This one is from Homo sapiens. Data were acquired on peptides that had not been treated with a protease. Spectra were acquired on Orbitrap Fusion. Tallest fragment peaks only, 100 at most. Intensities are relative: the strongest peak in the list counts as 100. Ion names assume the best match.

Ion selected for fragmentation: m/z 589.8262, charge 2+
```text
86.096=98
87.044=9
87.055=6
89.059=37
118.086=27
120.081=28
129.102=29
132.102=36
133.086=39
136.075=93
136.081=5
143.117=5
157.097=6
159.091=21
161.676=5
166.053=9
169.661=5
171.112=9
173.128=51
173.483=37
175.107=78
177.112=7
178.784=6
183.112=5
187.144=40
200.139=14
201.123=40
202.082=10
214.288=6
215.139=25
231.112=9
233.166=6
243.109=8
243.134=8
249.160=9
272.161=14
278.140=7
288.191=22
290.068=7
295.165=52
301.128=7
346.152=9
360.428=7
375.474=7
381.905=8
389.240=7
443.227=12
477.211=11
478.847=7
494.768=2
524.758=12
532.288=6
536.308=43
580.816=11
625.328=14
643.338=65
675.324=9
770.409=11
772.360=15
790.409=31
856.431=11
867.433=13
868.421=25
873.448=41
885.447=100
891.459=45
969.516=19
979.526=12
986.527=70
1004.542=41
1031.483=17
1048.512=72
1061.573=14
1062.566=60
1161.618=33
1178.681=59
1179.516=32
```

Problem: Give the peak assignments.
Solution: 86.096 (immonium L/I), 87.055 (immonium N), 118.086 (y1), 120.081 (immonium F), 157.097 (y2-H2O), 173.128 (a2), 175.107 (y2), 183.112 (b2-H2O), 201.123 (b2), 272.161 (b3), 288.191 (y3), 389.240 (y4), 536.308 (y5), 580.816 (precursor-H2O^2), 625.328 (b7-H2O), 643.338 (b7), 790.409 (b8), 873.448 (b9-H2O), 891.459 (b9), 986.527 (b10-H2O), 1004.542 (b10), 1061.573 (b11)

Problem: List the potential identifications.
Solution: SLAGSNIFTIGV
Probability: 0.99

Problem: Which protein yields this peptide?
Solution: Trafficking protein particle complex subunit 11 (TRAPPC11, Q7Z392), residues 570 to 581.

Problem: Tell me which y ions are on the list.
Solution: y1, y2, y3, y4 and y5.

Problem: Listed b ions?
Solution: b2, b3, b7, b8, b9, b10 and b11.